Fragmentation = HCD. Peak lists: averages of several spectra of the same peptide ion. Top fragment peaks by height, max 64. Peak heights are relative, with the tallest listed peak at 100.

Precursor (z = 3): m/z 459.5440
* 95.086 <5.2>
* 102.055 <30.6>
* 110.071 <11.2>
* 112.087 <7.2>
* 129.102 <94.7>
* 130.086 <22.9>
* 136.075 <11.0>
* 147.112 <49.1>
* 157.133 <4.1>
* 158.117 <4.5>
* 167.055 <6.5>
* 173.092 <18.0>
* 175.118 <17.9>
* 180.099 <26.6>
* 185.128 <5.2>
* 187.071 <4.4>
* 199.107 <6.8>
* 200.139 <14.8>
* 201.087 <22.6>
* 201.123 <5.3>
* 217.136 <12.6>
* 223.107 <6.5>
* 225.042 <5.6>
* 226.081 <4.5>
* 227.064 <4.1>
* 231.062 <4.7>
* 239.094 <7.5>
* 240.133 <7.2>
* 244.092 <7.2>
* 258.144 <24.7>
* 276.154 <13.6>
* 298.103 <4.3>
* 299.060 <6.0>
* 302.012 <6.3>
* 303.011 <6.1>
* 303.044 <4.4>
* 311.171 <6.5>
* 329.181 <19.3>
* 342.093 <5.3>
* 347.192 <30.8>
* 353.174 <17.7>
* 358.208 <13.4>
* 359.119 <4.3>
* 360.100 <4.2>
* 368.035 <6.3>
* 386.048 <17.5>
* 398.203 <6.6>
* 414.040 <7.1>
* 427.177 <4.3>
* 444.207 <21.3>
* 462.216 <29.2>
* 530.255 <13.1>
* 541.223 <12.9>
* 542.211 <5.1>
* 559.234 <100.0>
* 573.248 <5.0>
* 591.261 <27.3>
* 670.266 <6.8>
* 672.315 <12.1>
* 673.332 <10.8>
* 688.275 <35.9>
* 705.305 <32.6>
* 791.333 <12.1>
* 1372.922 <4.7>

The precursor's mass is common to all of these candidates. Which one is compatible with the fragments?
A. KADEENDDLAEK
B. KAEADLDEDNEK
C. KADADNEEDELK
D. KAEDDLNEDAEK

Candidate D. The number of matched b and y ions is 6 for A, 4 for B, 3 for C and 11 for D.

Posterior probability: 99%
Matched peaks:
102.06 → imm(E)
129.10 → y1-18
130.09 → y1-17
147.11 → y1
173.09 → internal AE-28
187.07 → internal DA
200.14 → b2
201.09 → internal AE
226.08 → internal NE-18
231.06 → internal DD
244.09 → internal NE
258.14 → y2-18
276.15 → y2
311.17 → b3-18
329.18 → b3
342.09 → internal EDD-18
347.19 → y3
359.12 → internal NED
360.10 → internal EDD
427.18 → b4-17
444.21 → b4
462.22 → y4
541.22 → b5-18
542.21 → b5-17
559.23 → b5
573.25 → y5-18
591.26 → y5
672.32 → b6
688.28 → y6-17
705.31 → y6